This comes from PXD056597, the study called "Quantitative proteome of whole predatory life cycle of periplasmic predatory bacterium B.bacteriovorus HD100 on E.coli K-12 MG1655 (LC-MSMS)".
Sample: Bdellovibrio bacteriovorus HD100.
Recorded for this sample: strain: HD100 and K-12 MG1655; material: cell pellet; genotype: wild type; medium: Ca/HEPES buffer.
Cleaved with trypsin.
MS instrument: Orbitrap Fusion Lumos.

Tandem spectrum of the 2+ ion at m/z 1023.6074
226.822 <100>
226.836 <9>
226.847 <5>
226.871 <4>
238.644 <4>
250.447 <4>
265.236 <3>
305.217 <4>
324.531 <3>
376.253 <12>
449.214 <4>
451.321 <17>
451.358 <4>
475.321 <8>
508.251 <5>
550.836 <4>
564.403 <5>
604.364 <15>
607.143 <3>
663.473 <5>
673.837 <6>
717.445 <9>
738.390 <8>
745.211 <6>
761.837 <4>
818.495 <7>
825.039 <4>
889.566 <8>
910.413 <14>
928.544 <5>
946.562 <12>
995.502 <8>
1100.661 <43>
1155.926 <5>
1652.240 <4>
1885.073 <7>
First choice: [+304.2071]-AVEITQPGGPEVLK[+304.2071]
Reliability: high, 99%
Formula: C80[13C]14H158N18[15N]4O27 | Theoretical neutral mass: 2045.2018 Da | Precursor error: -0.8 ppm | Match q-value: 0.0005 | Source protein: Quinone oxidoreductase (qor, Q6MQZ6) | Protein positions: 3-16 | Observed mass: 2045.200 Da | Residues whose order the peaks leave open: P7-G9, P10-E11
Explained peaks:
mz,ion
305.22,tag ion
376.25,b1
451.32,y1
475.32,b2
550.84,y8^2+
564.40,y2
604.36,b3
663.47,y3
717.45,b4
818.50,b5
889.57,y5
928.54,b6-18
946.56,b6
1100.66,y8